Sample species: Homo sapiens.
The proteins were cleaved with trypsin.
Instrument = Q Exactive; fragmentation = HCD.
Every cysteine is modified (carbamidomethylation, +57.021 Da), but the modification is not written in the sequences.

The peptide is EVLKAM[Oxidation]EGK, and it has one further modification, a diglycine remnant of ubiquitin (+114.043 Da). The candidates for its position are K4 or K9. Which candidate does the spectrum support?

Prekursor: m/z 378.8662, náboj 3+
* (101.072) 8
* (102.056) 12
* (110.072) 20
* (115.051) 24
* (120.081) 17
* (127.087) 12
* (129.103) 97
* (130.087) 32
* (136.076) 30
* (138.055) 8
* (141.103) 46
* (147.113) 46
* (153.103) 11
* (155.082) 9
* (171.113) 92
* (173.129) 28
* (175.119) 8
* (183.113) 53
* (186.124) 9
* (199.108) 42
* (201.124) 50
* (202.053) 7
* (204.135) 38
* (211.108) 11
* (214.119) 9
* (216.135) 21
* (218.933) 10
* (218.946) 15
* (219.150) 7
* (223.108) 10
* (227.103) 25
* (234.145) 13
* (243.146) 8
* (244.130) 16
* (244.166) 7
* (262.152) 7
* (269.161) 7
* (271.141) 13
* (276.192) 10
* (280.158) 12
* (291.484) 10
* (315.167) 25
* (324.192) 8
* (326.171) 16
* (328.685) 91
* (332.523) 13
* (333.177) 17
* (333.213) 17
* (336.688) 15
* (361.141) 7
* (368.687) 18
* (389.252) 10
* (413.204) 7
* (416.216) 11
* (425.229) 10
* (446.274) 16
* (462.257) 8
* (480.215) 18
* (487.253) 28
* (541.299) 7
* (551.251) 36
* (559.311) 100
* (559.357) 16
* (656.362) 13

It is on K4, making the peptide EVLK[GG]AM[Oxidation]EGK. With the modification on K4 there is a fit to y1 at 147.113, y2 at 204.135 and y5 at 551.251; with it on K9 there is not.

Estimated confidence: 99%
Annotated peaks: y1-H2O 129.103 | a2 201.124 | y1 147.113 | y2 204.135 | y5 551.251 | y1-NH3 130.087 | y5-CH4SO 487.253 | y3-H2O 315.167 | y4 480.215 | y3 333.177 | a1 102.056 | b2-H2O 211.108 | y4-CH4SO 416.216 | y2-H2O 186.124 | b3-H2O 324.192